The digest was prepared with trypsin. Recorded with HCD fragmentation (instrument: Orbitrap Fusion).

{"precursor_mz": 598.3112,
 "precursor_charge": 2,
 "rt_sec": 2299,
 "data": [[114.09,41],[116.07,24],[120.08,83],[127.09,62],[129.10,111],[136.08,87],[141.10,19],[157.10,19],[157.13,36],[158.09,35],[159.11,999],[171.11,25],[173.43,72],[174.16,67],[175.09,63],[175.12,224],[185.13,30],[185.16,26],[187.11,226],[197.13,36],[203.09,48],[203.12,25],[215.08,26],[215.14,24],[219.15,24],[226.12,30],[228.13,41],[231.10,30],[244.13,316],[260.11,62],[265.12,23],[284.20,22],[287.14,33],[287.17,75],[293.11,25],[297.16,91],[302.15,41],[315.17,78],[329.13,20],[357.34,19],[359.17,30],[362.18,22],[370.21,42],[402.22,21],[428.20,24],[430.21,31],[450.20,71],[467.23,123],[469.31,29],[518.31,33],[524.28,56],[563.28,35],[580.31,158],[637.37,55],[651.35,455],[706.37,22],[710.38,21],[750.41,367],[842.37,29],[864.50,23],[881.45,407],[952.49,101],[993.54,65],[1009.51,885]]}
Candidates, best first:
  SVGAMVALYER: 0.99
Theoretical neutral mass: 1194.6067 Da
Precursor error: +1.0 ppm
Cleavages seen: 8 of 10
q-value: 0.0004
Observed mass: 1194.608 Da
Residues whose order the peaks leave open: S1-V2, Y9-E10
What each peak is:
| m/z | ion |
|---|---|
| 175.12 | y1 |
| 467.23 | y3 |
| 580.31 | y4 |
| 651.35 | y5 |
| 750.41 | y6 |
| 881.45 | y7 |
| 952.49 | y8 |
| 1009.51 | y9 |
| 187.11 | b2 |
| 244.13 | b3 |
| 315.17 | b4 |
| 158.09 | y1-NH3 |
| 287.14 | y2-NH3 |
| 450.20 | y3-NH3 |
| 563.28 | y4-NH3 |
| 226.12 | b3-H2O |
| 297.16 | b4-H2O |
| 428.20 | b5-H2O |
| 159.11 | a2 |
| 287.17 | a4 |
| 129.10 | int(VG-CO) |
| 157.10 | int(VG) |
| 157.13 | int(AL-CO) |
| 171.11 | int(VA) |
| 175.09 | int(AM-CO) |
| 185.13 | int(AL) |
| 203.09 | int(AM) |
| 228.13 | int(VGA) |
| 260.11 | int(GAM) |
| 265.12 | int(YE-CO) |
| 284.20 | int(VAL) |
| 293.11 | int(YE) |
| 302.15 | int(AMV) |
| 359.17 | int(VGAM) |
| 136.08 | imm Y |